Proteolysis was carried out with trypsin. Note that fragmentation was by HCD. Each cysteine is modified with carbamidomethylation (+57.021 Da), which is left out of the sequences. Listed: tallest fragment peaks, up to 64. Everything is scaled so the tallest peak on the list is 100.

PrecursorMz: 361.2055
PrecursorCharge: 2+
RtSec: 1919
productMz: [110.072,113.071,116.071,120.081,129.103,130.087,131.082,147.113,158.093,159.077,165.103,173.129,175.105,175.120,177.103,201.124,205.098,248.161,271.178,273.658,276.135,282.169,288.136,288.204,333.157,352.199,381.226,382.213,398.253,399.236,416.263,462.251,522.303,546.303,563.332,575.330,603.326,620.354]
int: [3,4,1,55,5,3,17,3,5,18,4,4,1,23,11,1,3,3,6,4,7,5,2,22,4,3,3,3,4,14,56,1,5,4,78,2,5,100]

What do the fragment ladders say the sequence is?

Precursor: m/z 361.2055; charge: 2+; neutral mass: 720.396 Da.

Stepping through the y ions from the C-terminus, beginning from water plus a proton (19.018):
y1 175.120: +156.102 = R
y2 288.204: +113.084 = L/I
y3 416.263: +128.059 = Q
y4 563.332: +147.069 = F
y5 620.354: +57.022 = G
Going from the last y ion to the whole peptide (MH+): 101.05 = T

The matching sequence is TGFQLR, which has a calculated mass of 720.392 Da. The steps do not tell L from I, so the letters chosen there are not shown by the ladders.

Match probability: 99%
Peak assignments: {"y5": 620.354, "y4": 563.332, "y3": 416.263, "F immonium": 120.081, "y1": 175.120, "y2": 288.204, "b2": 159.077, "a2": 131.082, "y3-NH3": 399.236, "int. GF-CO": 177.103, "int. FQ": 276.135, "y2-NH3": 271.178, "y5-NH3": 603.326, "y1-NH3": 158.093, "y4++": 282.169, "int. GFQ": 333.157, "y4-NH3++": 273.658, "y3-H2O": 398.253, "y4-NH3": 546.303, "int. GF": 205.098, "precursor-H2O++": 352.199, "b3-H2O": 288.136}